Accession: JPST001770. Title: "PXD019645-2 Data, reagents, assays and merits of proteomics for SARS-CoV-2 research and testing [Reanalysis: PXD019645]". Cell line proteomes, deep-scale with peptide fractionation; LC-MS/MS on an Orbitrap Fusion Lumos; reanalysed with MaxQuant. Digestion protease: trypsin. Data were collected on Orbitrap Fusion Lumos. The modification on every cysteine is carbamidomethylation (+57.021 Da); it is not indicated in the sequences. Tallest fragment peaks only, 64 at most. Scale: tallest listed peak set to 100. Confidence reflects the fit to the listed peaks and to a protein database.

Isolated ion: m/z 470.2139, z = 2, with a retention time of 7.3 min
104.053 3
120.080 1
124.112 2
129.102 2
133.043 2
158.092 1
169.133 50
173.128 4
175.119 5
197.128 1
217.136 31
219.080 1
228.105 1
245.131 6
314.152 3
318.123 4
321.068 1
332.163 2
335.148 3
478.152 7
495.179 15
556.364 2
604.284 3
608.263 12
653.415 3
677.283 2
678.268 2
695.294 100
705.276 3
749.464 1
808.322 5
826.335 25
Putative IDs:
  LMSLCCR [0.99]
Formula: C36H66N12O11S3; Matched intensity: 76%; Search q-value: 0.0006; Observed mass: 938.413 Da; Order not fixed by the main ion series: none
Peak annotations:
y(1) 175.119
y(2) 335.148
y(3) 495.179
y(4) 608.263
y(5) 695.294
y(6) 826.335
b(2) 245.131
b(3) 332.163
y(1)-NH3 158.092
y(2)-NH3 318.123
y(3)-NH3 478.152
y(5)-H2O 677.283
y(5)-NH3 678.268
y(6)-H2O 808.322
b(3)-H2O 314.152
a(2) 217.136
int(MS) 219.080
int(CC) 321.068
imm M 104.053
imm C(cam) 133.043